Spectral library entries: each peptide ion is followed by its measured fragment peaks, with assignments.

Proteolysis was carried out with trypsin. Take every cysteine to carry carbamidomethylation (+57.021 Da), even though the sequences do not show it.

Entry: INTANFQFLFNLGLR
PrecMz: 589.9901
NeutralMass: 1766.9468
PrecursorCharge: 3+
Mz: [165.103, 175.119, 183.113, 200.140, 203.121, 211.108, 216.098, 217.098, 228.135, 233.165, 234.124, 245.092, 261.161, 262.119, 276.135, 287.134, 288.202, 311.170, 328.197, 329.181, 345.225, 375.202, 382.208, 390.177, 400.221, 401.178, 434.201, 441.283, 452.216, 458.309, 496.253, 497.237, 514.263, 548.249, 555.327, 572.353, 583.324, 586.309, 616.309, 643.324, 644.309, 659.286, 661.332, 678.356, 702.395, 719.421, 730.392, 746.348, 754.356, 755.340, 771.378, 772.367, 789.392, 806.357, 815.478, 832.505, 902.412, 918.455, 919.436, 936.461, 962.546, 979.574, 1032.495, 1107.624]
rel: [2, 8, 2, 2, 2, 2, 4, 3, 6, 6, 2, 2, 2, 6, 6, 4, 2, 3, 3, 5, 20, 3, 3, 3, 2, 2, 2, 2, 2, 16, 3, 5, 14, 2, 6, 39, 3, 5, 2, 2, 5, 2, 8, 3, 7, 100, 3, 2, 2, 3, 3, 9, 8, 2, 2, 42, 4, 2, 10, 3, 2, 46, 3, 5]
label: [null, "y1", null, "a2", null, "b2-NH3", "int NT", null, "b2", "int FL-CO", "int NF-CO", null, "int FL", "int NF", "int FQ", "int NTA", "y2", "b3-H2O", "y3-NH3", "b3", "y3", "int LFN", "b4-H2O", "int NFQ", "b4", "int NTAN", "int TANF", "y4-NH3", null, "y4", "b5-H2O", "b5-NH3", "b5", null, "y5-NH3", "y5", null, null, null, "b6-H2O", "b6-NH3", null, "b6", null, "y6-NH3", "y6", null, null, null, null, "b7-H2O", "b7-NH3", "b7", null, "y7-NH3", "y7", null, "b8-H2O", "b8-NH3", "b8", "y8-NH3", "y8", null, "y9"]
ID confidence: 99%

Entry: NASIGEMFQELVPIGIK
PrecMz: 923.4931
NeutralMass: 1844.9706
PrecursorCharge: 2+
Mz: [130.087, 147.113, 158.093, 169.062, 173.129, 183.150, 186.088, 187.072, 219.149, 221.129, 231.114, 235.109, 238.082, 249.124, 255.109, 260.105, 262.140, 268.166, 273.119, 306.109, 310.139, 317.218, 328.153, 346.140, 353.255, 361.152, 368.195, 371.134, 378.181, 379.163, 381.251, 389.146, 407.156, 409.208, 441.233, 480.248, 488.183, 527.356, 536.215, 554.231, 573.272, 593.332, 601.266, 626.425, 653.293, 706.417, 714.352, 739.512, 785.390, 868.552, 934.429, 996.613, 1033.559, 1143.680, 1176.568, 1193.589, 1274.718, 1292.656, 1403.758, 1439.715, 1460.778, 1462.793, 1573.859, 1661.907]
rel: [3, 5, 4, 4, 2, 3, 14, 2, 3, 7, 10, 3, 4, 4, 32, 2, 6, 7, 5, 11, 2, 14, 3, 9, 7, 5, 7, 4, 2, 3, 5, 99, 27, 5, 7, 14, 3, 100, 53, 13, 2, 7, 9, 10, 6, 4, 6, 5, 3, 9, 3, 10, 46, 20, 4, 73, 16, 37, 2, 4, 25, 4, 4, 2]
label: ["y1-NH3", "y1", "a2", "b2-NH3", null, null, "b2", null, null, null, null, null, null, null, "b3-H2O", null, null, "int PIG", "b3", null, null, "y3", null, null, null, null, "b4-H2O", null, null, null, "int PIGI", null, null, null, null, null, null, "y5", "int EMFQ", null, null, null, null, "y6", null, null, null, "y7", null, "y8", null, "y9", null, "y10", null, null, "y11", null, "y12", null, "y13", null, "y14", null]
ID confidence: 99%

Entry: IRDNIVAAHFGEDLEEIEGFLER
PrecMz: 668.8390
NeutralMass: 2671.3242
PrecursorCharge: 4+
Mz: [197.129, 199.181, 215.140, 241.082, 243.134, 259.093, 287.134, 288.203, 304.162, 348.139, 360.105, 400.218, 417.246, 473.187, 515.332, 564.315, 586.282, 612.350, 621.336, 644.374, 646.349, 648.341, 699.357, 711.423, 728.304, 731.405, 732.372, 750.379, 754.443, 782.452, 812.443, 825.500, 828.348, 830.486, 832.414, 853.491, 863.464, 917.508, 920.449, 921.452, 943.479, 957.392, 961.984, 962.553, 970.433, 974.495, 990.551, 992.509, 1064.577, 1099.469, 1121.554, 1137.622, 1194.636, 1195.621, 1323.681, 1438.709, 1523.797, 1551.792, 1652.850, 1680.835, 1781.884, 1791.866, 1809.880, 2109.016]
rel: [3, 3, 4, 4, 4, 4, 2, 2, 9, 2, 2, 3, 12, 2, 3, 12, 4, 6, 94, 4, 2, 1, 5, 7, 2, 16, 14, 77, 2, 7, 6, 2, 2, 5, 4, 16, 21, 9, 1, 2, 3, 3, 2, 2, 2, 3, 19, 12, 6, 2, 1, 9, 4, 3, 8, 78, 10, 46, 6, 72, 7, 5, 100, 3]
label: [null, null, "int LE-CO", "int EE-H2O", "int LE", "int EE", "y2-NH3", null, "y2", null, null, "y3-NH3", "y3", null, null, "y4", null, "b5", "y5", null, null, null, null, null, null, null, "y6-H2O", "y6", null, "b7", null, "a8", null, null, "b15-NH3++", "b8", "y7", null, null, null, null, null, "b17++", "a9", null, "y8-H2O", "b9", "y8", null, null, "y9", "b10", "b11", null, "b12", "b13", "a14", "b14", "a15", "b15", "a16", "b16-H2O", "b16", "b19"]
ID confidence: 99%